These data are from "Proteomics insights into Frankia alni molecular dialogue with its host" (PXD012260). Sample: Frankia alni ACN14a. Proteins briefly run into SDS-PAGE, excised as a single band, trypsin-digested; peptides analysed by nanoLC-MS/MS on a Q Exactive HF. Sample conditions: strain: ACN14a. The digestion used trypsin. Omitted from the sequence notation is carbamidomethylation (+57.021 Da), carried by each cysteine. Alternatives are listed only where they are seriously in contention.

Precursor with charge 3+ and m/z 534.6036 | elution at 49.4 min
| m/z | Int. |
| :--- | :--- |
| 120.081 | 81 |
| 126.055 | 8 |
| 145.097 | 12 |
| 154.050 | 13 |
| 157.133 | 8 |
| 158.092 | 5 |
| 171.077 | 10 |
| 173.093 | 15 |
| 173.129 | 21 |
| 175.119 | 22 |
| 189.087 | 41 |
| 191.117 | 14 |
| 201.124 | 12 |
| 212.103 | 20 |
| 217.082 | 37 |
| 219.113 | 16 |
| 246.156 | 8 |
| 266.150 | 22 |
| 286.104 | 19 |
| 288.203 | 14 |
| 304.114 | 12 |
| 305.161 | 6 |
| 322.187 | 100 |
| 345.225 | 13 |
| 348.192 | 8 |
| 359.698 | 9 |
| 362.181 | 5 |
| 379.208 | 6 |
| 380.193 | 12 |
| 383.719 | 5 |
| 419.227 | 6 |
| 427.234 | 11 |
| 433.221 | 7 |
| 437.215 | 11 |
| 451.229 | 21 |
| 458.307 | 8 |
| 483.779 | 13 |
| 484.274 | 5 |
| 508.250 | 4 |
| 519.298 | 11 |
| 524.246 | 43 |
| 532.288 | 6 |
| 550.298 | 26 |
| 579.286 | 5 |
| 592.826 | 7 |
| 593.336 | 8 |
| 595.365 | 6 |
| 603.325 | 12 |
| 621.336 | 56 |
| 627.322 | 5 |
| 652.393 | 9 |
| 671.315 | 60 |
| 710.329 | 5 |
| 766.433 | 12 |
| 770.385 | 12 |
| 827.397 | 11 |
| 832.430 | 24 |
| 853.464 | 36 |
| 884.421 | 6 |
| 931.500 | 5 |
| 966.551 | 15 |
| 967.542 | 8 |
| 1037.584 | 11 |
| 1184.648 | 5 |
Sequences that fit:
1. ELHAVAPNVFSDFR - 90%
Molecular formula: C73H108N20O21; Intensity explained: 54%; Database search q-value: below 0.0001; Protein: Flavin-dependent thymidylate synthase (thyX, Q0RDU1); Taxon: Frankia alni; Precursor neutral mass: 1600.789 Da; Order not fixed by the main ion series: E1-H3
Explained peaks: Imm-F (120.081), y1-NH3 (158.092), y1 (175.119), internal PN (212.103), y3++ (219.113), y2-NH3 (305.161), y2 (322.187), b7++ (359.698), b3-H2O (362.181), internal HAVA (379.208), b3 (380.193), b4-H2O (433.221), y3 (437.215), b4 (451.229), y4 (524.246), b5-H2O (532.288), b5 (550.298), a6 (593.336), b6-H2O (603.325), b6 (621.336), y5 (671.315), y6 (770.385), b8 (832.430), y7 (884.421), b9 (931.500)
Likely co-fragmented peptide: SESLFALSNGHIGLR [z=3] - b2 (217.082), y2 (288.203), b3 (304.114), y3 (345.225), y4 (458.307), y5 (595.365), y6 (652.393), y7 (766.433), y8 (853.464), y9 (966.551), y10 (1037.584), y11 (1184.648)